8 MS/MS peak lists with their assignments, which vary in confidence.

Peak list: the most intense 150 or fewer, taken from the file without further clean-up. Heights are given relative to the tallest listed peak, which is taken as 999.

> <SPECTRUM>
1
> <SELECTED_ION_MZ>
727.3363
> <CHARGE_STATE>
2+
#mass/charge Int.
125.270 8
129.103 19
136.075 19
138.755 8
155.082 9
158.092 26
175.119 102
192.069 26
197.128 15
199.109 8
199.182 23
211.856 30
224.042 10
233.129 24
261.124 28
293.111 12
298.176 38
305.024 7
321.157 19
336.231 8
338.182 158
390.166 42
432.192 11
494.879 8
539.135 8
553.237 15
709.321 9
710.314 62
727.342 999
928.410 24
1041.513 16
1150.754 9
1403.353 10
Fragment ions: -
Candidate: no confident match

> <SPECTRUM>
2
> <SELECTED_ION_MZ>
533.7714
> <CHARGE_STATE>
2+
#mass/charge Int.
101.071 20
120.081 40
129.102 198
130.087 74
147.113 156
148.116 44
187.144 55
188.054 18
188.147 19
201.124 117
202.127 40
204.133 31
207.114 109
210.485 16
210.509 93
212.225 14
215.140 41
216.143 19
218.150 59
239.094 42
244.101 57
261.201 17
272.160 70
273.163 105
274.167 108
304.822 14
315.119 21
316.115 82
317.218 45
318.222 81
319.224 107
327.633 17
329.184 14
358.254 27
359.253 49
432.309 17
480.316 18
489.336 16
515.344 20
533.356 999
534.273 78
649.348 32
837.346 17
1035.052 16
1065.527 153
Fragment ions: -
Candidate: unidentified

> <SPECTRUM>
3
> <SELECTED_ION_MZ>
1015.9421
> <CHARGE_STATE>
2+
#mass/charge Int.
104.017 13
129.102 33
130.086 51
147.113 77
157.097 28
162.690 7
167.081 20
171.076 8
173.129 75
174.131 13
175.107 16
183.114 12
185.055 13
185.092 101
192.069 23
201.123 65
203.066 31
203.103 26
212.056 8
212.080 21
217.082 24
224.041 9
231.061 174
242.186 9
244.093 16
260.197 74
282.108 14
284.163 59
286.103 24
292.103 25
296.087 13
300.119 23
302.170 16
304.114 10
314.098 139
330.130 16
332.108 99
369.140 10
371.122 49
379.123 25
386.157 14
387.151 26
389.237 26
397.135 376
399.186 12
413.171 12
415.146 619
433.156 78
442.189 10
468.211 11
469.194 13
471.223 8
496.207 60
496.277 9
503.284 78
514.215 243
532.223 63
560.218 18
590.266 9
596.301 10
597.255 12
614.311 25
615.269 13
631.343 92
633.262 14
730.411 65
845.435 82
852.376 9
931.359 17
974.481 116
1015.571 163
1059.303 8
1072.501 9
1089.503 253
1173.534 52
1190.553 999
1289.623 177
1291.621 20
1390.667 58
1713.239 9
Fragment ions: -
Candidate: no peptide assigned

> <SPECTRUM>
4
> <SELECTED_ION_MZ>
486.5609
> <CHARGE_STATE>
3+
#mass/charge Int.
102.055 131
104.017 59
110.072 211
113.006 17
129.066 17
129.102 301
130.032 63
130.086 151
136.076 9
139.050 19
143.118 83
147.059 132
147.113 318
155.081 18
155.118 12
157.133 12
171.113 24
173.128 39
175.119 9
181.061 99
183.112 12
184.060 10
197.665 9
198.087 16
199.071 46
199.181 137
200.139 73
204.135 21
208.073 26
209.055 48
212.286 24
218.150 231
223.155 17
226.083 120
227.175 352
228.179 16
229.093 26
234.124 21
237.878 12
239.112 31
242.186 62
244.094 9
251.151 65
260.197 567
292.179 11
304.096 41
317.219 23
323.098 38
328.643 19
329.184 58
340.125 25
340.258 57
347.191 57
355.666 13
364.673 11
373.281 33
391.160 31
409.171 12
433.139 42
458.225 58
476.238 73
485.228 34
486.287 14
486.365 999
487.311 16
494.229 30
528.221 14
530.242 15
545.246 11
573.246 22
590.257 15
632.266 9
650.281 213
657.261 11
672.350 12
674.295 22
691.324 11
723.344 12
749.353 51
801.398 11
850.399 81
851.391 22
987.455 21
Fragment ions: a1 at 102.055; immonium H at 110.072; y1-H2O at 129.102; y1-NH3 at 130.086; y1 at 147.113; y2-H2O at 200.139; y2 at 218.150; b2-H2O at 226.083; b2 at 244.094; y3-H2O at 329.184; b3-H2O at 340.125; y3 at 347.191; C[+71.0371]EE internal at 433.139; y4-H2O at 458.225; y4 at 476.238; y8++ at 494.229; b5-H2O at 590.257; y5-H2O at 632.266; y5 at 650.281; b6-H2O at 691.324; y6 at 749.353; y7 at 850.399; y8 at 987.455
Candidate: ENNLHTVC[+71.0371]EEAK, probability 90%

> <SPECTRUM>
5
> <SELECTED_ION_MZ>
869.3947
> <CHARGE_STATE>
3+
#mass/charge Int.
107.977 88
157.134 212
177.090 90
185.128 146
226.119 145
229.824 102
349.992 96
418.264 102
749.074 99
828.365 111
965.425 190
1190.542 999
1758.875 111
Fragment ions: a2 at 157.134; b2 at 185.128; PQ internal at 226.119; y4 at 418.264; y9 at 965.425; y11 at 1190.542
Candidate: ALDQANAM[+15.9949]AELNSAPQDDMADLSAK, probability 60%

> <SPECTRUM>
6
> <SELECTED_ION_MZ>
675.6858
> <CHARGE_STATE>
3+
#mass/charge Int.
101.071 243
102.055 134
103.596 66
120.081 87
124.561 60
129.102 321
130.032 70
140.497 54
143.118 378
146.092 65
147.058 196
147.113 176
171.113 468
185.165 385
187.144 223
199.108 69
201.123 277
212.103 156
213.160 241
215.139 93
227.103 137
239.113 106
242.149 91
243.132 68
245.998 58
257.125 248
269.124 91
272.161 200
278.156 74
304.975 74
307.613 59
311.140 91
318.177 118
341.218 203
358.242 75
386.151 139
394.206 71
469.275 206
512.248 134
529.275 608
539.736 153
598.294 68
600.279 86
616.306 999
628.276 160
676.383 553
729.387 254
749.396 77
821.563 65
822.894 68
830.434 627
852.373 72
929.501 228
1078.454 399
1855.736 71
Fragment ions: immonium Q at 101.071; immonium E at 102.055; y1-H2O at 129.102; y1 at 147.113; a2 at 185.165; TI-CO internal at 187.144; VT internal at 201.123; PN internal at 212.103; b2 at 213.160; TI internal at 215.139; LQ internal at 242.149; LE internal at 243.132; QQ internal at 257.125; PNG internal at 269.124; y3 at 318.177; b3 at 341.218; PNC[+71.0371] internal at 386.151; b4 at 469.275; y5-NH3 at 512.248; y5 at 529.275; y6-H2O at 598.294; y6 at 616.306; PNC[+71.0371]LE internal at 628.276; y7 at 729.387; y8 at 830.434; y9 at 929.501
Candidate: VLQQPNC[+71.0371]LEVTISPNGNK, probability 90%

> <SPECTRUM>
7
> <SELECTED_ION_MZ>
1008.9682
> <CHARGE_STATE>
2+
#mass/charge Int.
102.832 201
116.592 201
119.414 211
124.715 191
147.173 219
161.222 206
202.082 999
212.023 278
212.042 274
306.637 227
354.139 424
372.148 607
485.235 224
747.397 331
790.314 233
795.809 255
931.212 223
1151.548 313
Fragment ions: b2 at 202.082; b4-H2O at 372.148; b5-H2O at 485.235; y11-CH4SO at 1151.548
Candidate: NSSTIDALSTMVM[+15.9949]EGSMVK, probability 25%; NSSTIDALSTM[+15.9949]VMEGSMVK, probability 20%; NSSTIDALSTMVMEGSM[+15.9949]VK, probability 10%
The peaks do not settle the modification site.

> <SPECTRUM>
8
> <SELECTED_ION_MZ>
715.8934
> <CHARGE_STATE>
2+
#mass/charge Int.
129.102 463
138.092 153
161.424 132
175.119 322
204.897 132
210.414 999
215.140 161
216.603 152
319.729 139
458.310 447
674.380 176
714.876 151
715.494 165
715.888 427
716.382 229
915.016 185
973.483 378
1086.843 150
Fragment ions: y1 at 175.119; y4 at 458.310; y6 at 674.380; precursor++ at 715.888; b8 at 973.483
Candidate: RVC[+71.0371]LVDTDIGLR, probability 90%

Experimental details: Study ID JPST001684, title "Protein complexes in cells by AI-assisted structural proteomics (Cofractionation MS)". Taxonomy: Bacillus subtilis subsp. subtilis str. 168. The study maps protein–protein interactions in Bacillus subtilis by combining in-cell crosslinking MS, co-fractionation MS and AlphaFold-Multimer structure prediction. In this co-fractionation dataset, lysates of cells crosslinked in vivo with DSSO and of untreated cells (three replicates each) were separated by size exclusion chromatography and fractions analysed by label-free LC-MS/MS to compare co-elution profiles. enzyme=trypsin. Data were collected on Q Exactive.